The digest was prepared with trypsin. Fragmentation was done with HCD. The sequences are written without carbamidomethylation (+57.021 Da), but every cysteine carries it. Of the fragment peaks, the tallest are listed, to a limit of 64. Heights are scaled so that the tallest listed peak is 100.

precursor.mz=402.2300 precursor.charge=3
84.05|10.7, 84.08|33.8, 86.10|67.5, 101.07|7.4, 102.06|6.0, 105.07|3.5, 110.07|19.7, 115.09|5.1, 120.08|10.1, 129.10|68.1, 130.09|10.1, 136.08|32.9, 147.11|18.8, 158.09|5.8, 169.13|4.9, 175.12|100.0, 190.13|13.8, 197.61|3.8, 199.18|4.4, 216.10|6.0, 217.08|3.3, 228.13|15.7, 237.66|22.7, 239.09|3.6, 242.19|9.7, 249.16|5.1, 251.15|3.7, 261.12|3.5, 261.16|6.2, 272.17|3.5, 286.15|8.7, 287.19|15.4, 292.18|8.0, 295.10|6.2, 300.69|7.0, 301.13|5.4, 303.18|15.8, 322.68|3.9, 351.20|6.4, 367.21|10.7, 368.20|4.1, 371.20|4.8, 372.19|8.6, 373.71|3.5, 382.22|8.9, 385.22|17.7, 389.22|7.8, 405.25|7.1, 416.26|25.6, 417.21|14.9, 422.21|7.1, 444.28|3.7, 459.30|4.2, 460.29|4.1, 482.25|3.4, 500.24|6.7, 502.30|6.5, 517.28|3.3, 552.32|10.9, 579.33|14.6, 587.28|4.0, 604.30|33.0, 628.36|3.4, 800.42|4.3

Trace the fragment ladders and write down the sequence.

A precursor at m/z 402.2300 with charge 3+ means a neutral mass of 1203.668 Da.

The y ions, taken from the C-terminus, build up from water plus a proton (19.018):
y1 147.11: +128.09 = K
y2 261.16: +114.05 = N
y3 389.22: +128.06 = Q
y4 517.28: +128.06 = Q
y5 604.30: +87.02 = S
y7 800.42: +196.12 = a gap consistent with P + V
Subtract the last y ion from the whole peptide (MH+): 404.26 = a stretch that the mass alone does not identify

b-ion ladder, read starting at the N-terminus, from a single proton (1.007):
b2 242.19: +241.18 = a gap consistent with K + L/I
b3 405.25: +163.06 = Y
b4 502.30: +97.05 = P

b 502.30 plus y 604.30 differs from the neutral mass plus two protons by 99.08 = V

What the steps support is [241.18 Da]YPVSQQNK; they leave the rest open.

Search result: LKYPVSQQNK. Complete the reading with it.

241.18 Da is LK, whose residues add up to 241.179.
Calculated mass 1203.661 Da; observed 1203.668 Da.

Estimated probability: 90%
Annotation: {"84.05": "Q-NH3 immonium", "84.08": "K-NH3 immonium", "86.10": "L/I immonium", "101.07": "Q immonium", "129.10": "y1-H2O", "130.09": "y1-NH3", "136.08": "Y immonium", "147.11": "y1", "242.19": "b2", "261.16": "y2", "371.20": "y3-H2O", "372.19": "y3-NH3", "389.22": "y3", "405.25": "b3", "482.25": "y8^2+", "500.24": "y4-NH3", "502.30": "b4", "517.28": "y4", "587.28": "y5-NH3", "604.30": "y5", "800.42": "y7"}